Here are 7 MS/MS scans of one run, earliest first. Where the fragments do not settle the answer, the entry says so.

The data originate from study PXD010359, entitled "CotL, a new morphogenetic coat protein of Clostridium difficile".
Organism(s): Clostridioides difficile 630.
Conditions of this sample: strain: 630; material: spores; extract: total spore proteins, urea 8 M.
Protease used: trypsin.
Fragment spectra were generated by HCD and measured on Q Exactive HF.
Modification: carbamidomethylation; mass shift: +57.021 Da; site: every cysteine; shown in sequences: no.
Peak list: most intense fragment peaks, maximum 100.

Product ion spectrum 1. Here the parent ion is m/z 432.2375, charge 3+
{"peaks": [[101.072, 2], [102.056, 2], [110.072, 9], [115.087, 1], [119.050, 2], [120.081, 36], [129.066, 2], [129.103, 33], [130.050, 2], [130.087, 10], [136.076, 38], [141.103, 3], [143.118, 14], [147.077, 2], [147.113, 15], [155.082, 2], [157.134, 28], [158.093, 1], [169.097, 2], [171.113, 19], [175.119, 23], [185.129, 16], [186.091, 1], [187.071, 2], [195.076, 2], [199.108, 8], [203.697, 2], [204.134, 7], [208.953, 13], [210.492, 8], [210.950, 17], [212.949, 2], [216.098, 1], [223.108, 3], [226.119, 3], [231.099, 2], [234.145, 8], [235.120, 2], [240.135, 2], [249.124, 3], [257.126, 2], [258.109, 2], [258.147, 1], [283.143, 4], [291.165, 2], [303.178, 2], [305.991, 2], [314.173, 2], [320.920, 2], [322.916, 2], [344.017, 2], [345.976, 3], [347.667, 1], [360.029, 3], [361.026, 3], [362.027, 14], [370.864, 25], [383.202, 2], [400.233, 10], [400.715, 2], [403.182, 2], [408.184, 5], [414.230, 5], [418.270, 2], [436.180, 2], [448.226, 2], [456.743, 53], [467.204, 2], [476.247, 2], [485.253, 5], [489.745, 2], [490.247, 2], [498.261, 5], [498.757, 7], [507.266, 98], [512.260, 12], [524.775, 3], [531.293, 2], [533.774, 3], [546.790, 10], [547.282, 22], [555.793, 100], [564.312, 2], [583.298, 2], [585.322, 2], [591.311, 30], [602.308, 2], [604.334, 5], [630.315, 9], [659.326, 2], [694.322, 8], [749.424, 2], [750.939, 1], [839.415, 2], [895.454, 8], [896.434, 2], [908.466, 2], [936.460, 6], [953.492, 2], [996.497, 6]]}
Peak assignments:
- 555.793: y(10)(2+)
- 507.266: y(9)(2+)
- 456.743: y(8)(2+)
- 591.311: y(11)(2+)
- 157.134: a(2)
- 370.864: y(10)(3+)
- 175.119: y(1)
- 547.282: y(10)-NH3(2+)
- 171.113: int PT-CO
- 185.129: b(2)
- 546.790: y(10)-H2O(2+)
- 400.233: y(3)
- 895.454: y(8)-NH3
- 199.108: int PT
- 498.757: y(9)-NH3(2+)
- 996.497: y(9)-NH3
- 498.261: y(9)-H2O(2+)
- 141.103: int AP-CO
- 226.119: int QP
- 583.298: int PTGGNR
- 383.202: y(3)-NH3
- 101.072: Imm-Q
- 169.097: int AP
- 448.226: y(8)-NH3(2+)
- 303.178: y(2)
- 158.093: y(1)-NH3
- 216.098: int TGG
Sequences that fit:
  IAPTGGNRQPQR, probability 98%

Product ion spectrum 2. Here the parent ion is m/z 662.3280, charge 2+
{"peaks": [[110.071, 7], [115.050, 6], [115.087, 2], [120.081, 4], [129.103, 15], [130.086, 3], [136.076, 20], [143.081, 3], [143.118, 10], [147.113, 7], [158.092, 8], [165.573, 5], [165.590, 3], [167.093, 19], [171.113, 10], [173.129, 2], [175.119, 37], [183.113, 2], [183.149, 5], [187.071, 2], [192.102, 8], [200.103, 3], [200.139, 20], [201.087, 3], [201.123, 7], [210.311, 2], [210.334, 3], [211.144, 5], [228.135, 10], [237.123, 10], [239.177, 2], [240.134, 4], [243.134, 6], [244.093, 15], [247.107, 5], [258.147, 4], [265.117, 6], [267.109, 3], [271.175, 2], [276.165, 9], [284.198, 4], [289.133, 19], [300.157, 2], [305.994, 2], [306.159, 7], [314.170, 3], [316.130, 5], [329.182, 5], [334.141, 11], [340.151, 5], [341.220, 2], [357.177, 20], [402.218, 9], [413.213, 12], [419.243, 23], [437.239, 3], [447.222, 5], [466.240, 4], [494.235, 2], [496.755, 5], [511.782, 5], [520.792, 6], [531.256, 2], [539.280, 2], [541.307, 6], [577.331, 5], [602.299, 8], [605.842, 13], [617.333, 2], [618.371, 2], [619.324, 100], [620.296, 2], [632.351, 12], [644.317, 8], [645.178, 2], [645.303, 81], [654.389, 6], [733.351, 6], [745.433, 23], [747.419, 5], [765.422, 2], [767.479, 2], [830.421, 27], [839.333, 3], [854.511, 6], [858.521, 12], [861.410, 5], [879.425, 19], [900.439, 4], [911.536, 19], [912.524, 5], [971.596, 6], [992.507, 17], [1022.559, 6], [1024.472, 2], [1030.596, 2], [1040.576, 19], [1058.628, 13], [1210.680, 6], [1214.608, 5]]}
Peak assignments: none made
Sequences that fit: unidentified
Several fragments fit a peptide of similar m/z: IGIEGSILKHEK/2 at m/z 662.38, with y(1) 147.113, b(2) 171.113, b(3) 284.198, y(3) 413.213, y(4) 541.307, y(5) 654.389, y(6) 767.479, y(7) 854.511, y(8) 911.536, y(9) 1040.576, y(11) 1210.680

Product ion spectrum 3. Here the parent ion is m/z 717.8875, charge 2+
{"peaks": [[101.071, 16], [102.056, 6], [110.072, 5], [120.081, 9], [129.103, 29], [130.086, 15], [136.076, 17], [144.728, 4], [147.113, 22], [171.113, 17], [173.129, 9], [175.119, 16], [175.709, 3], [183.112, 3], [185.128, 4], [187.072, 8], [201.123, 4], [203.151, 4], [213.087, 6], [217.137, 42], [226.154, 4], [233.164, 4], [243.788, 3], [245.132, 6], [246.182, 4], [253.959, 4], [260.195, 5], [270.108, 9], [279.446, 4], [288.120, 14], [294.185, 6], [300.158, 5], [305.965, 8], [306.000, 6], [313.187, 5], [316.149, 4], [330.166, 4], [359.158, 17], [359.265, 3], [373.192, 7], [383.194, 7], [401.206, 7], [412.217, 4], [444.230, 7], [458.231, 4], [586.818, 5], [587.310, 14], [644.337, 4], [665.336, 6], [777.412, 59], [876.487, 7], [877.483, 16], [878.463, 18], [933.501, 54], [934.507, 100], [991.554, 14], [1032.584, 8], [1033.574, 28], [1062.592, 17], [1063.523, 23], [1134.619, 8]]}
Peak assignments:
- 777.412: y(6)
- 217.137: a(2)
- 129.103: y(1)-H2O
- 147.113: y(1)
- 878.463: y(7)
- 1062.592: y(9)
- 101.071: Imm-Q
- 130.086: y(1)-NH3
- 587.310: y(10)-NH3(2+)
- 991.554: y(8)
- 120.081: Imm-F
- 444.230: b(4)
- 373.192: b(3)
- 245.132: b(2)
- 294.185: y(2)
- 102.056: Imm-E
- 586.818: y(10)-H2O(2+)
- 313.187: int IQA
Sequences that fit:
  MIQALTPKEEFK, probability 95%
Probable second peptide in the scan: LGETVGVSESTVVR/2 at m/z 716.88, with b(2) 171.113, y(1) 175.119, b(3) 300.158, b(4) 401.206, y(8) 876.487, y(9) 933.501

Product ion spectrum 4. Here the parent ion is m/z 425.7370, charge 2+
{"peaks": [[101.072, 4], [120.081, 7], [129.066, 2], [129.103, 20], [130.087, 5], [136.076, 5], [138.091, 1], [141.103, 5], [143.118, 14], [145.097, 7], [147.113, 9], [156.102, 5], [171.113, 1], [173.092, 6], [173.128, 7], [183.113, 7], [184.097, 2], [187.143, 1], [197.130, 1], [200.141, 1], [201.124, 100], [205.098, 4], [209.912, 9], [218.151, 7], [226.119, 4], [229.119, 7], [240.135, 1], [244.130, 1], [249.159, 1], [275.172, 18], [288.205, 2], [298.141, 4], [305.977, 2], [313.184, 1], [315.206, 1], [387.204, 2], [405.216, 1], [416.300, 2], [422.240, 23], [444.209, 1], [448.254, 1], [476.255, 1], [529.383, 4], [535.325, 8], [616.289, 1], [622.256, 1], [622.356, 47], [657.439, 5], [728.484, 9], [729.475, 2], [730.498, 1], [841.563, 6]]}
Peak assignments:
- 201.124: a(2)
- 622.356: y(6)
- 422.240: y(4)
- 129.103: y(1)-H2O
- 275.172: y(3)
- 147.113: y(1)
- 535.325: y(5)
- 218.151: y(2)
- 120.081: Imm-F
- 229.119: b(2)
- 130.087: y(1)-NH3
- 101.072: int GA-CO
- 298.141: b(3)-H2O
- 205.098: int FG
- 129.066: int GA
- 405.216: y(4)-NH3
- 200.141: y(2)-H2O
Sequences that fit:
  DLSLFGAK, probability 98%

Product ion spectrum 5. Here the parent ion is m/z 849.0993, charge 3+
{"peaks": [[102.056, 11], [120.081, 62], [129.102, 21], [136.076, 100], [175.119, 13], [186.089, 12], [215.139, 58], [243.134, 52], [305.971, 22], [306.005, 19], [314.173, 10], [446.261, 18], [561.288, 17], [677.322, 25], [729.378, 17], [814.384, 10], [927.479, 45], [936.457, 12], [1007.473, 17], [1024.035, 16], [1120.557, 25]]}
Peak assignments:
- 215.139: a(2)
- 243.134: b(2)
- 1120.557: y(10)
- 129.102: y(1)-H2O
- 446.261: y(4)
- 561.288: y(5)
- 1007.473: y(9)
- 1024.035: y(19)(2+)
- 936.457: y(8)
- 102.056: Imm-E
- 314.173: b(3)
Sequences that fit:
  LEANAGDVVTLNEVLACSKDGELK, probability 90%

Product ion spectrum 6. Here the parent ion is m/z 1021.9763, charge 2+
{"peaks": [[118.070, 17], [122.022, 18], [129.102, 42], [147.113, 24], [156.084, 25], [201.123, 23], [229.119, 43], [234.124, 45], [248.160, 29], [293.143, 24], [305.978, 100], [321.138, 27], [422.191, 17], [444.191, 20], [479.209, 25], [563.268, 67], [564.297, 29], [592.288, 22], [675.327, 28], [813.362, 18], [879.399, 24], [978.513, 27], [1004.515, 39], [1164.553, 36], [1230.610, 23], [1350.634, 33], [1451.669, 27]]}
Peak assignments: none made
Sequences that fit: none found

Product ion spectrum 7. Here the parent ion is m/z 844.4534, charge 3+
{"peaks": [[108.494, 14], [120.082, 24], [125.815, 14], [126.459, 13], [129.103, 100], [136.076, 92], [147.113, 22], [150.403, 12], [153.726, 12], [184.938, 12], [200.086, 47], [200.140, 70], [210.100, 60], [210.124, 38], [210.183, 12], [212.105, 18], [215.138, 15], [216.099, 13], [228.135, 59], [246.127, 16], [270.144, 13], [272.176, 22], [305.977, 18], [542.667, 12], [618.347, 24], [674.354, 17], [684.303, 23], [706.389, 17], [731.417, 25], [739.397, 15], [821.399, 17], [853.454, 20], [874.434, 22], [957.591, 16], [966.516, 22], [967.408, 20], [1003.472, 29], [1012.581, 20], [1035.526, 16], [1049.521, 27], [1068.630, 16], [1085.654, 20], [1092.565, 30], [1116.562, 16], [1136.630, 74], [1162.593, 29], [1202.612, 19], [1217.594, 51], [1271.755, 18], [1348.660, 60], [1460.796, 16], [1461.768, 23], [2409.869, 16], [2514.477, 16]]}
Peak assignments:
- 129.103: y(1)-H2O
- 136.076: Imm-Y
- 200.140: b(2)
- 1217.594: y(11)
- 1003.472: y(9)
- 120.082: Imm-F
- 147.113: y(1)
- 874.434: y(8)
- 706.389: b(6)
- 674.354: y(6)
- 1116.562: y(10)
Sequences that fit:
  KAYELTGNKPIVTIEEAEPFGPK, probability 90%